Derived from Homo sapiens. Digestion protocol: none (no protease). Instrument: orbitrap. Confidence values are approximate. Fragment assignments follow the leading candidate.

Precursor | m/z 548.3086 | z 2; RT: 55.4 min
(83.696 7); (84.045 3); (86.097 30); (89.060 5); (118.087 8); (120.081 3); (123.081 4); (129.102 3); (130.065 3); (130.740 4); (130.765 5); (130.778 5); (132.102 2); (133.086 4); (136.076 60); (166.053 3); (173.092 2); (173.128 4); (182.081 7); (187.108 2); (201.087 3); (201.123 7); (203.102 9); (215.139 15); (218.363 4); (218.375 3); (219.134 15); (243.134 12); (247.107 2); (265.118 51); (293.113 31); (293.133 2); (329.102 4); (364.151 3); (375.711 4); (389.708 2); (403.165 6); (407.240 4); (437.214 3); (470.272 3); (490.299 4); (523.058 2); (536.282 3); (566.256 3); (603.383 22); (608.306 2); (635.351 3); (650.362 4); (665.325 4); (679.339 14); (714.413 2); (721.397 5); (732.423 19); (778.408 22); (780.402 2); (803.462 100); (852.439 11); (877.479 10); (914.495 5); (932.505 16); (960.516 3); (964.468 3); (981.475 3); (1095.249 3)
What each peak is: 84.045: Imm-E-H2O, 86.097: Imm-L/I, 118.087: y_1, 201.123: y_2-H2O, 215.139: a_2, 219.134: y_2, 243.134: b_2, 389.708: b_7²⁺, 407.240: internal-VHAV, 437.214: internal-EVHA, 608.306: b_5, 679.339: b_6, 778.408: b_7, 877.479: b_8, 960.516: b_9-H2O
Ranking:
* IEEVHAVVTV 0.90
Modifications: none; Calculated mass: 1094.5972 Da; Precursor mass error: +5.0 ppm; Intensity explained: 25%; Backbone bonds with an ion: 6 of 9; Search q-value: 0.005; Protein: AP-2 complex subunit sigma (AP2S1, P53680); Residues: 32-41; Protein's organism: Homo sapiens; Neutral mass: 1094.603 Da; Residues the ladder does not order: I1-E2, E3-H5
Probably mixed in: YEAELRTTL [z=2] - 132.102: y_1, 293.113: b_2, 364.151: b_3, 490.299: y_4, 603.383: y_5, 732.423: y_6, 803.462: y_7, 932.505: y_8, 964.468: b_8